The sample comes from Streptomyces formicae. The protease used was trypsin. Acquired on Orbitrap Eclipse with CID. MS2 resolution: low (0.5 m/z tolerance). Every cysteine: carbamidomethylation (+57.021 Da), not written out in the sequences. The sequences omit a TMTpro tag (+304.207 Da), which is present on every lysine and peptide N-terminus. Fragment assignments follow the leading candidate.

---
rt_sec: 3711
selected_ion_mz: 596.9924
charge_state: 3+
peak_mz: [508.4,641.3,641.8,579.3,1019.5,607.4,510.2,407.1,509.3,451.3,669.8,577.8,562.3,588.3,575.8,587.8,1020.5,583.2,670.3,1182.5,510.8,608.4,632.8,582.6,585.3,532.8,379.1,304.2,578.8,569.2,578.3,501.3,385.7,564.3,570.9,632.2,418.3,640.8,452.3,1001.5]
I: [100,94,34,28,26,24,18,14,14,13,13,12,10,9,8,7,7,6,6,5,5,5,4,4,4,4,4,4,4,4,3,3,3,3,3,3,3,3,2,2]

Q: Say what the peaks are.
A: 304.2 y3^2; 385.7 y4^2; 418.3 b1; 451.3 y1; 452.3 y1 isotope; 501.3 b7-18^2; 508.4 y2; 509.3 y2 isotope; 510.2 b7^2; 607.4 y3; 608.4 y3 isotope; 641.3 b9^2; 669.8 b10^2; 1001.5 b7-18; 1019.5 b7; 1020.5 b7 isotope; 1182.5 b8

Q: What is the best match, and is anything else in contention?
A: LEGDANDYVGK [almost certain, 99%]

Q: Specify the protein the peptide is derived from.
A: Glutamate synthase [NADPH] large chain (KY5_2001c, A0A291Q5M9), residues 1321 to 1331; the same sequence is also encoded elsewhere (other genes: 1).

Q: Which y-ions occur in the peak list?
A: y1, y2, y3 and y4.

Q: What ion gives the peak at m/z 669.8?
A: The peak at m/z 669.8 is the ion b10^2, which here means the first 10 residues (LEGDANDYVG), charge 2+.

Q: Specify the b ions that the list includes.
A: b1, b7, b8, b9 and b10.